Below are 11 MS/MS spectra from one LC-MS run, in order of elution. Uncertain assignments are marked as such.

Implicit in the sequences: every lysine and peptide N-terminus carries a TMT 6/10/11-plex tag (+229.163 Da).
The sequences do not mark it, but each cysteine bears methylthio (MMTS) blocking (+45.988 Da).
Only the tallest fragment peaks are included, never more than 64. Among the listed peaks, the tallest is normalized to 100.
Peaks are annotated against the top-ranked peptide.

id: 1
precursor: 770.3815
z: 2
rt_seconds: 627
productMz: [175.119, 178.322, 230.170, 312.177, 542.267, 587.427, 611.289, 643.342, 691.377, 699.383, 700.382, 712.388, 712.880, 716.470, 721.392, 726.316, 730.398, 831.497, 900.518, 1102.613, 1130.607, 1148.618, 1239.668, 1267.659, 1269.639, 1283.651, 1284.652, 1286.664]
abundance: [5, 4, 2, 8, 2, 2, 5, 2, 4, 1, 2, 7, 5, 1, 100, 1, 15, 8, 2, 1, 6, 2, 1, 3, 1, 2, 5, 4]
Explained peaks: 175.119 [y1]; 230.170 [intact tag]; 312.177 [y2]; 542.267 [y4]; 587.427 [b1]; 611.289 [y5-H3PO4]; 716.470 [b2]; 721.392 [precursor-H3PO4^2]; 726.316 [y6-H3PO4]; 831.497 [b3]; 900.518 [b4-H3PO4]; 1130.607 [b6-H3PO4]; 1267.659 [b7-H3PO4]
Best hit: KEDS[Phospho]TEHR (confidence 0.98)

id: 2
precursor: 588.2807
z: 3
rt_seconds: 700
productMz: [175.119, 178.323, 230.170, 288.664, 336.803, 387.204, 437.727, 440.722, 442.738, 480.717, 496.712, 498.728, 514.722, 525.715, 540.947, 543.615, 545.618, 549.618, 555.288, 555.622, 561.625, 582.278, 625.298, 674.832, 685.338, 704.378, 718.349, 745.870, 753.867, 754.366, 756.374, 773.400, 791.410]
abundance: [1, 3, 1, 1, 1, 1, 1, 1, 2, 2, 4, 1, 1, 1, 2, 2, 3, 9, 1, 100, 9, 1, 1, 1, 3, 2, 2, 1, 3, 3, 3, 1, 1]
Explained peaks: 175.119 [y1]; 230.170 [intact tag]; 288.664 [y5^2]; 387.204 [y8-H3PO4^2]; 437.727 [y9-H3PO4^2]; 555.622 [precursor-H3PO4^3]; 582.278 [precursor-H2O^3]; 625.298 [y14-H3PO4^2]; 674.832 [y15-H3PO4^2]; 704.378 [b6]; 745.870 [b15-H3PO4^2]; 773.400 [b7-H2O]; 791.410 [b7]
Best hit: SVSGSGSTAGS[Phospho]RTGSR (confidence 0.45); or SVSGSGSTAGSRTGS[Phospho]R (confidence 0.25); or SVSGSGSTAGSRT[Phospho]GSR (confidence 0.10); or SVSGSGS[Phospho]TAGSRTGSR (confidence 0.05)

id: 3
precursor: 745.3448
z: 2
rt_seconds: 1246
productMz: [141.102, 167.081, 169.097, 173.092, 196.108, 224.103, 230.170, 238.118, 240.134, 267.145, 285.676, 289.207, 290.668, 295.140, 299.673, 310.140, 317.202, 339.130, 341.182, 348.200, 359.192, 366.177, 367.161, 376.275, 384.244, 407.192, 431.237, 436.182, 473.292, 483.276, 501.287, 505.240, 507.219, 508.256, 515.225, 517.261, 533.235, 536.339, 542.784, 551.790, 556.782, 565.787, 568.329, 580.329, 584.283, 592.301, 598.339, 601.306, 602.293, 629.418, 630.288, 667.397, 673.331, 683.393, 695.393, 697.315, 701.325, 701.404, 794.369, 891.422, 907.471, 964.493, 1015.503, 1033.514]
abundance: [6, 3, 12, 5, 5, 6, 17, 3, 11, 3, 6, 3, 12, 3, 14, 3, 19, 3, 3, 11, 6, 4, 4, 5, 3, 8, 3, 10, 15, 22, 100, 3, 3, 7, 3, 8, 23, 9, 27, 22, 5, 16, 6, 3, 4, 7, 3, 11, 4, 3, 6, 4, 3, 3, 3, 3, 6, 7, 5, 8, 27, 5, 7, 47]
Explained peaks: 141.102 [internal-PA-CO]; 169.097 [internal-PA]; 173.092 [y2-H2O]; 230.170 [intact tag]; 240.134 [internal-PAA]; 289.207 [a1]; 310.140 [internal-PPD]; 317.202 [b1]; 341.182 [y4-H2O]; 359.192 [y4]; 367.161 [internal-PPDG]; 407.192 [internal-PPPD]; 473.292 [a3]; 483.276 [b3-H2O]; 501.287 [b3]; 580.329 [b4-H2O]; 598.339 [b4]; 667.397 [a5]; 695.393 [b5]; 697.315 [y8-H3PO4]; 794.369 [y9-H3PO4]; 891.422 [y10-H3PO4]; 907.471 [b7]; 964.493 [b8]; 1033.514 [b9-H3PO4]
Best hit: SPSPPPDGS[Phospho]PAAT (confidence 0.99)

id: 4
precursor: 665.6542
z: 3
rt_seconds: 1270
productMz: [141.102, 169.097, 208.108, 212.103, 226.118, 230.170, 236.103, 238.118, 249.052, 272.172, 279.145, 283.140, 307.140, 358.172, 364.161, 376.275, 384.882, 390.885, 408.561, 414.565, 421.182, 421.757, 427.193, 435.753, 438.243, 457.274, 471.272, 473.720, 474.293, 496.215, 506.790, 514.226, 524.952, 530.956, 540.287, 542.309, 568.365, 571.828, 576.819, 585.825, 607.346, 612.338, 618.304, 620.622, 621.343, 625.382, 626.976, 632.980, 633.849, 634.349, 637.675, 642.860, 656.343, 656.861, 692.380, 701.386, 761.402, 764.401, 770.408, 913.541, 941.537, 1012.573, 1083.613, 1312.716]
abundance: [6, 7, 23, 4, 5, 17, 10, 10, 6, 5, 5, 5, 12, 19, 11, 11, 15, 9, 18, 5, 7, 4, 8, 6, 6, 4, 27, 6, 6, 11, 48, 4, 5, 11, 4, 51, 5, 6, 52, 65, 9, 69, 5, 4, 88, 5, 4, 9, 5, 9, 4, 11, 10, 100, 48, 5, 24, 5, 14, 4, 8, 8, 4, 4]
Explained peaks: 141.102 [internal-PA-CO]; 169.097 [internal-PA]; 226.118 [internal-PAG]; 230.170 [intact tag]; 283.140 [internal-PAGG]; 358.172 [y5]; 427.193 [y6-H3PO4]; 435.753 [b7^2]; 471.272 [b8^2]; 506.790 [b9^2]; 514.226 [y7-H3PO4]; 542.309 [b10^2]; 576.819 [b11-H2O^2]; 585.825 [b11^2]; 612.338 [b12-H2O^2]; 621.343 [b12^2]; 656.861 [b13^2]; 692.380 [b14^2]; 770.408 [b16-H3PO4^2]; 913.541 [a8]; 941.537 [b8]; 1012.573 [b9]; 1083.613 [b10]; 1312.716 [b13]
Best hit: RPAASSAAAASAAASS[Phospho]PAGGG (confidence 0.85); or RPAASSAAAASAAAS[Phospho]SPAGGG (confidence 0.10)

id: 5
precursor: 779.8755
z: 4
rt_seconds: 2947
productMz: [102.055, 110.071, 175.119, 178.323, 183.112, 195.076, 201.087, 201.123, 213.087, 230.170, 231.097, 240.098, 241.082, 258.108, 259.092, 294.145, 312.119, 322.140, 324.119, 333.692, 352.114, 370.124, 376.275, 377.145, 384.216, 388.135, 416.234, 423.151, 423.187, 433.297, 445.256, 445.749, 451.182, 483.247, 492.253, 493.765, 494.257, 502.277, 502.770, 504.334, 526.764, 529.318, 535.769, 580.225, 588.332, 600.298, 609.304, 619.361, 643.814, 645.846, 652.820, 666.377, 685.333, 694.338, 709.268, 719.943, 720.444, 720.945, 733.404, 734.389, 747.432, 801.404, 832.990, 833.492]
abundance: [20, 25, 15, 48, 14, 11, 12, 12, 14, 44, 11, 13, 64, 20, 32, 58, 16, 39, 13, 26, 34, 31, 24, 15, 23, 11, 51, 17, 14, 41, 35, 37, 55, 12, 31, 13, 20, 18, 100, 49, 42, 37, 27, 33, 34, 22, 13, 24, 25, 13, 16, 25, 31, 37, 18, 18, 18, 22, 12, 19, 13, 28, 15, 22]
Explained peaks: 102.055 [imm E]; 110.071 [imm H]; 183.112 [internal-TV-H2O]; 201.123 [internal-TV]; 230.170 [intact tag]; 322.140 [internal-SFS]; 333.692 [b4^2]; 376.275 [y1]; 384.216 [b5^2]; 416.234 [b2]; 423.187 [internal-SFST]; 433.297 [y2]; 445.256 [y6^2]; 451.182 [internal-TDSF]; 483.247 [b7-H2O^2]; 492.253 [b7^2]; 493.765 [y7-H2O^2]; 494.257 [y7-NH3^2]; 502.770 [y7^2]; 504.334 [y3]; 526.764 [b8-H2O^2]; 529.318 [b3]; 535.769 [b8^2]; 600.298 [b9-H2O^2]; 609.304 [b9^2]; 619.361 [y4]; 643.814 [b10-H2O^2]; 652.820 [b10^2]; 666.377 [b4]; 694.338 [b11-H2O^2]; 733.404 [y5]; 801.404 [b13-H2O^2]
Best hit: ADIHTTDSFSTLTVENCN[Deamidated]RNDAGK isolated at M+2 (confidence 0.45); or ADIHTTDSFSTLTVENCNRN[Deamidated]DAGK isolated at M+2 (confidence 0.15); or ADIHTTDSFSTLTVEN[Deamidated]CNRNDAGK isolated at M+2 (confidence 0.15); or ADIHTTDSFSTLTVENCNRNDAGK isolated at M+3 (confidence 0.10)

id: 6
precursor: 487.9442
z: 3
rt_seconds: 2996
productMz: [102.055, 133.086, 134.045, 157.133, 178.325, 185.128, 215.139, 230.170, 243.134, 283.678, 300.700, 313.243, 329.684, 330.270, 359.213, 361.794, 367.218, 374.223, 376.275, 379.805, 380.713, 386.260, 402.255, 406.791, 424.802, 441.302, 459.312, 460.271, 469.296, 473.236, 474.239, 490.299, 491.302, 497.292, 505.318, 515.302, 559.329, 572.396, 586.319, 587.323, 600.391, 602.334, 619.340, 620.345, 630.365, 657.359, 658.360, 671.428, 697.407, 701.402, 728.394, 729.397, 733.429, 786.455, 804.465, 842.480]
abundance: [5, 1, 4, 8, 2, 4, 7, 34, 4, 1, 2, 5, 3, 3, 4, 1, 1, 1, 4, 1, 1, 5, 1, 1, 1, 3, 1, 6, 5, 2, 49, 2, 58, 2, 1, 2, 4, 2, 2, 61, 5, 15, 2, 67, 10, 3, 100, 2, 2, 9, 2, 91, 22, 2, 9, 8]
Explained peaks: 102.055 [imm E]; 134.045 [y1]; 157.133 [internal-LA-CO]; 185.128 [internal-LA]; 215.139 [internal-LE-CO]; 230.170 [intact tag]; 243.134 [internal-LE]; 359.213 [b1]; 367.218 [y4^2]; 474.239 [b2]; 491.302 [y2]; 559.329 [a3]; 587.323 [b3]; 600.391 [internal-LEK]; 602.334 [y3-H2O]; 620.345 [y3]; 630.365 [a4]; 658.360 [b4]; 671.428 [internal-ALEK]; 701.402 [a5]; 729.397 [b5]; 733.429 [y4]; 786.455 [y5-H2O]; 804.465 [y5]; 842.480 [b6]
Best hit: EDLAALEKD (confidence 0.99)

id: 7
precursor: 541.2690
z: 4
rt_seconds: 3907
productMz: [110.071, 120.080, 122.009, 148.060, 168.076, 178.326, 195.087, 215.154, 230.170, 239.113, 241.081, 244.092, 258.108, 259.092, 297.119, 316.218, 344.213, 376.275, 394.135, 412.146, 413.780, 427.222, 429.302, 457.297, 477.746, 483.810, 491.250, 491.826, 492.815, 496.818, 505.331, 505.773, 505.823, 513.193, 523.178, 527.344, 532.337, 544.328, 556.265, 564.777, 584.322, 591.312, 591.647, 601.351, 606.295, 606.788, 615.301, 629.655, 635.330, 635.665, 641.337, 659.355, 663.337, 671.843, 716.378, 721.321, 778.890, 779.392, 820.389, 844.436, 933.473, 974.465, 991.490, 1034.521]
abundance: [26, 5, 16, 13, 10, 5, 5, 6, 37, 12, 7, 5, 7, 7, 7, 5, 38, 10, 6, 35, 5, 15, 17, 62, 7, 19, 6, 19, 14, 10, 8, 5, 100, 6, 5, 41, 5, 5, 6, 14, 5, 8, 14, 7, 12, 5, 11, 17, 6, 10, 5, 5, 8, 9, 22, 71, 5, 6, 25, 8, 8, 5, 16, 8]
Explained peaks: 110.071 [imm H]; 148.060 [y1]; 195.087 [internal-HG]; 230.170 [intact tag]; 239.113 [internal-TH]; 244.092 [internal-DQ]; 258.108 [y2-H2O]; 259.092 [y2-NH3]; 316.218 [a1]; 344.213 [b1]; 429.302 [a2]; 457.297 [b2]; 544.328 [internal-DAK]; 556.265 [y8-NH3^2]; 564.777 [y8^2]; 591.312 [b12^3]; 591.647 [b12^3 13C]; 601.351 [internal-KDQ]; 606.295 [b3]; 606.788 [y9-NH3^2]; 615.301 [y9^2]; 629.655 [b13^3]; 659.355 [internal-DAKD]; 671.843 [y10^2]; 721.321 [b4]; 778.890 [y12^2]; 779.392 [y12^2 13C]; 820.389 [b5]; 933.473 [b6]; 974.465 [y7-NH3]; 991.490 [y7]; 1034.521 [b7]
Best hit: NICDVITHGDAKDQE (confidence 0.75)

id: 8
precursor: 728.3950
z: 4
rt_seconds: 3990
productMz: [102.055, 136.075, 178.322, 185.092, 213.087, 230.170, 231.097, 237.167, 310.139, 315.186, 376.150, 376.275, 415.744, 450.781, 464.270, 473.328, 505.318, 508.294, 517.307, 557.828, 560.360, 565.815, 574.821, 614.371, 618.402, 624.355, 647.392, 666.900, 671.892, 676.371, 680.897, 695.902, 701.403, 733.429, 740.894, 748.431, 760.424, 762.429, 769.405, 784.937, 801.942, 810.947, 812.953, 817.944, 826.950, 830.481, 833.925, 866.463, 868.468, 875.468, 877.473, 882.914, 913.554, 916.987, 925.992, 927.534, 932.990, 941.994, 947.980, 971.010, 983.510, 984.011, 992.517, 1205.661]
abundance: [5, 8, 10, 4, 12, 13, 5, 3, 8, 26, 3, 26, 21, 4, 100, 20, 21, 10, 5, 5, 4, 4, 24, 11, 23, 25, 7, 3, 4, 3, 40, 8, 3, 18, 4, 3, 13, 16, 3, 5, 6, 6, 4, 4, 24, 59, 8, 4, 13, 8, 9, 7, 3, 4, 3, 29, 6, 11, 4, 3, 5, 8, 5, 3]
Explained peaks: 102.055 [imm E]; 136.075 [imm Y]; 185.092 [internal-PD-CO]; 213.087 [internal-PD]; 230.170 [intact tag]; 231.097 [internal-ET]; 310.139 [internal-PPD]; 376.275 [y1]; 415.744 [y5^2]; 464.270 [y6^2]; 505.318 [y2]; 517.307 [b4^2]; 565.815 [b5-H2O^2]; 574.821 [b5^2]; 618.402 [y3]; 624.355 [b6^2]; 671.892 [b7-H2O^2]; 680.897 [b7^2]; 701.403 [internal-LKDD]; 733.429 [y4]; 762.429 [b8^2]; 817.944 [b9-H2O^2]; 826.950 [b9^2]; 830.481 [y5]; 868.468 [b10-H2O^2]; 877.473 [b10^2]; 927.534 [y6]; 932.990 [b11-H2O^2]; 941.994 [b11^2]; 983.510 [b12-H2O^2]; 984.011 [b12-NH3^2]; 992.517 [b12^2]
Best hit: W[Dioxidation]LKDDVLYETETPPDLEK (confidence 0.85)

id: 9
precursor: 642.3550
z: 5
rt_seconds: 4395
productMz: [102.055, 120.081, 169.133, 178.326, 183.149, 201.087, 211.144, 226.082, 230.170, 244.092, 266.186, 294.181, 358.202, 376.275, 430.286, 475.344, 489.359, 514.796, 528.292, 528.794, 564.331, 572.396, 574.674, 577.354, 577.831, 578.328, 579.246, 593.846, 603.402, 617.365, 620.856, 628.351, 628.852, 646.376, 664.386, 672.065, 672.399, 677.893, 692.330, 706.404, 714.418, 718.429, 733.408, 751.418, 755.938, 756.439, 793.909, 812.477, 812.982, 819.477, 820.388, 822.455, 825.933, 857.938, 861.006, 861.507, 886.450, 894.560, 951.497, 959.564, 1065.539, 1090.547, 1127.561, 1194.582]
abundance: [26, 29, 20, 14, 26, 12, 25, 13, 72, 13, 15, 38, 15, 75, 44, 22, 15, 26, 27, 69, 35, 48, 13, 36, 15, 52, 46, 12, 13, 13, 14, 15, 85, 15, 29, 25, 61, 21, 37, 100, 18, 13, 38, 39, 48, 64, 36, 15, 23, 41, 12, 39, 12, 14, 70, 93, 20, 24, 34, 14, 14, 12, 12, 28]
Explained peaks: 102.055 [imm E]; 120.081 [imm F]; 230.170 [intact tag]; 294.181 [internal-PPV]; 376.275 [y1]; 430.286 [b2]; 475.344 [y2]; 572.396 [y3]; 577.354 [b3]; 646.376 [b4-H2O]; 664.386 [b4]; 672.065 [y16^3]; 677.893 [y9^2]; 706.404 [y10^2]; 733.408 [b5-H2O]; 751.418 [b5]; 755.938 [y11^2]; 756.439 [y11^2 13C]; 812.477 [y12^2]; 812.982 [y12^2 13C]; 822.455 [b6]; 861.006 [y13^2]; 861.507 [y13^2 13C]; 894.560 [y6]; 951.497 [b7]; 1065.539 [b8]; 1194.582 [b9]
Best hit: SLFSSAENEPPVPLVGNW[Trp->Kynurenin]RPPQPVK (confidence 0.85)

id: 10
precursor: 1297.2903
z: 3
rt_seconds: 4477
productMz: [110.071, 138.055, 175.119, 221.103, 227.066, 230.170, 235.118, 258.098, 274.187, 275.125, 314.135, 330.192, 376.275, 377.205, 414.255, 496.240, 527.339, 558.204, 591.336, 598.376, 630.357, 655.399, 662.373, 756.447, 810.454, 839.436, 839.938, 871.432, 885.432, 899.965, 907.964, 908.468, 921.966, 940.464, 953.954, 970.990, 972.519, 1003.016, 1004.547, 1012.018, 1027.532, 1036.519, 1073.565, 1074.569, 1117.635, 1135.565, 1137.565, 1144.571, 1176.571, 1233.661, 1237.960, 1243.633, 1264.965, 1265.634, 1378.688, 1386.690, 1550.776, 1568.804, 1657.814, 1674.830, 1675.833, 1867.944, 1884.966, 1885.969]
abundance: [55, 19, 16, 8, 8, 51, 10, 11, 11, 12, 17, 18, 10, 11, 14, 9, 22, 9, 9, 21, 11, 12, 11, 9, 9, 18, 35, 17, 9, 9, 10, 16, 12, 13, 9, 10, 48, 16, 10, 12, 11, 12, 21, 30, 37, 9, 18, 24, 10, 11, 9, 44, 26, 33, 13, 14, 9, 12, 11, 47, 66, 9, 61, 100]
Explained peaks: 110.071 [imm H]; 175.119 [y1]; 230.170 [intact tag]; 274.187 [y2]; 314.135 [internal-DTP]; 377.205 [b1]; 414.255 [b2-CH4SO]; 527.339 [b3-CH4SO]; 558.204 [internal-PSEED]; 591.336 [b3]; 598.376 [b4-CH4SO]; 630.357 [y5]; 655.399 [b5-CH4SO]; 662.373 [b4]; 756.447 [b6-CH4SO]; 885.432 [b15-H3PO4^2]; 953.954 [b16-H3PO4^2]; 972.519 [b8-CH4SO]; 1004.547 [y8]; 1036.519 [b8]; 1073.565 [b9-CH4SO]; 1074.569 [b9-CH4SO 13C]; 1117.635 [y9]; 1137.565 [b9]; 1657.814 [y14-NH3]; 1674.830 [y14]; 1675.833 [y14 13C]; 1867.944 [y16-NH3]; 1884.966 [y16]; 1885.969 [y16 13C]
Best hit: M[Oxidation]TIAGTTDTPT[Phospho]DVTHHPIPSEEDINFILNEVR isolated at M+1 (confidence 0.55); or M[Oxidation]TIAGTTDTPTDVT[Phospho]HHPIPSEEDINFILNEVR isolated at M+1 (confidence 0.25); or M[Oxidation]TIAGTTDT[Phospho]PTDVTHHPIPSEEDINFILNEVR isolated at M+1 (confidence 0.10)

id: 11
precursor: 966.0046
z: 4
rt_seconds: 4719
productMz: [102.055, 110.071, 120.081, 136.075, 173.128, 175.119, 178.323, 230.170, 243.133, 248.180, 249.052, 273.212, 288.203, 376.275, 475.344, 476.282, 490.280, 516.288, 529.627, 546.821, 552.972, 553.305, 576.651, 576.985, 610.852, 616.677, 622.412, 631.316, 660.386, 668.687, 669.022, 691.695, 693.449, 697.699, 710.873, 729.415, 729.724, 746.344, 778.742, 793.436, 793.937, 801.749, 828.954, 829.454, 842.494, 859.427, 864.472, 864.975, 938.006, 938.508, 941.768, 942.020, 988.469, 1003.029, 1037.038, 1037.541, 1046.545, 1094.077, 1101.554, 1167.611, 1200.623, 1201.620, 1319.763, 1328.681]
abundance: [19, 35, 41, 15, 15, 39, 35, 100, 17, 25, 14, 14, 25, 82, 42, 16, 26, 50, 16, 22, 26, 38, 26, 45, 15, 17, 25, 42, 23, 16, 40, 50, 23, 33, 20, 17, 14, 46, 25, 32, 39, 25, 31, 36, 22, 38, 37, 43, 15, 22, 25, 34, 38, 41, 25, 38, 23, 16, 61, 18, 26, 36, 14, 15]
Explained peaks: 102.055 [imm E]; 110.071 [imm H]; 120.081 [imm F]; 175.119 [y1]; 230.170 [intact tag]; 243.133 [internal-LE]; 288.203 [y2]; 490.280 [b7^2]; 516.288 [y4]; 546.821 [b8^2]; 552.972 [b14^3]; 553.305 [b14^3 13C]; 576.651 [b15^3]; 576.985 [b15^3 13C]; 610.852 [b10^2]; 631.316 [y5]; 660.386 [b11^2]; 668.687 [b17^3]; 697.699 [b18^3]; 746.344 [y6]; 793.436 [b13^2]; 793.937 [b13^2 13C]; 828.954 [b14^2]; 829.454 [b14^2 13C]; 842.494 [b6]; 859.427 [y7]; 864.472 [b15^2]; 864.975 [b15^2 13C]; 938.006 [b16^2]; 938.508 [b16^2 13C]; 988.469 [y8]; 1037.038 [b18-H2O^2]; 1037.541 [b18-NH3^2]; 1094.077 [b19-NH3^2]; 1101.554 [y9]; 1200.623 [y10]; 1201.620 [b21-H2O^2]; 1319.763 [b11]; 1328.681 [y11]
Best hit: LSLANNHLAGVHEAAFESLESLQVLELN[Deamidated]DNNLR (confidence 0.98)

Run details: The sample was prepared from Mus musculus. The protease here was trypsin. Acquired on Orbitrap Fusion Lumos.